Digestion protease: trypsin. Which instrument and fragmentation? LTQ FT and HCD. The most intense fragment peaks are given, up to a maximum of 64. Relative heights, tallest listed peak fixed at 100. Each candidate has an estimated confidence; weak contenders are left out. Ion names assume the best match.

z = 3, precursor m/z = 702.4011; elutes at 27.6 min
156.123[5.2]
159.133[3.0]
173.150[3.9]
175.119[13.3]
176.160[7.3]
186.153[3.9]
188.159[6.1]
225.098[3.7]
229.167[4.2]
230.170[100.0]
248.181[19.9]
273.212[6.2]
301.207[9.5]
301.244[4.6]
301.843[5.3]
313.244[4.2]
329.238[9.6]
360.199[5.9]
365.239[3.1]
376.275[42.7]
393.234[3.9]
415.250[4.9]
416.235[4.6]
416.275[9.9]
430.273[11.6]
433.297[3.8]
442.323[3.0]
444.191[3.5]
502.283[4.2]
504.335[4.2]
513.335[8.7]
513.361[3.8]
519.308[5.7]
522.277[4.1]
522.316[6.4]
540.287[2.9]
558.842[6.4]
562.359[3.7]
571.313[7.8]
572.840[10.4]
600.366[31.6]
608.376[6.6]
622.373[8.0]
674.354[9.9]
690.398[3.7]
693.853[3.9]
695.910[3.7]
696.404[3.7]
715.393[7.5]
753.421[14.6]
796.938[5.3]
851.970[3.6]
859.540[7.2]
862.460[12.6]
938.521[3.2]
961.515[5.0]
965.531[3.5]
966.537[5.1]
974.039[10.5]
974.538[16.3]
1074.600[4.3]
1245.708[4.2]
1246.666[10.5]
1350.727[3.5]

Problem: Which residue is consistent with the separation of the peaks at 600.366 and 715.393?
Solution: Gap of 115.027 observed, consistent with residue mass 115.027 for aspartate (D).

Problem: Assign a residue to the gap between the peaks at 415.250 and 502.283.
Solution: The step is 87.033; serine (S) has residue mass 87.032 and matches it.

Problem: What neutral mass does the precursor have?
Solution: The neutral mass is 2104.181 Da, from (m/z − 1.00728) × 3.

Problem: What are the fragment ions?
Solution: 376.275 y1, 513.335 y2, 600.366 y3, 715.393 y4, 862.460 y5, 1246.666 y9, 301.207 b1, 415.250 b2, 502.283 b3, 859.540 b4, 430.273 b4(2+), 522.316 b6(2+), 572.840 b7(2+), 622.373 b8(2+), 695.910 b9(2+), 753.421 b10(2+), 796.938 b11(2+), 273.212 a1, 696.404 precursor-H2O(3+), 230.170 tag ion

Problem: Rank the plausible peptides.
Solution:
* [+229.1629]-ANSK[+229.1629]PSTVFDSHK[+229.1629] | 99%

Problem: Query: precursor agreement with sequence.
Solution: Theoretical m/z = 702.4035, thus error = -3.4 ppm.

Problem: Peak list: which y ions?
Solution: y1, y2, y3, y4, y5 and y9.

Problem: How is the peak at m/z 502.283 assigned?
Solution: The ion b3 accounts for m/z 502.283: the first 3 residues (ANS), charge 1+.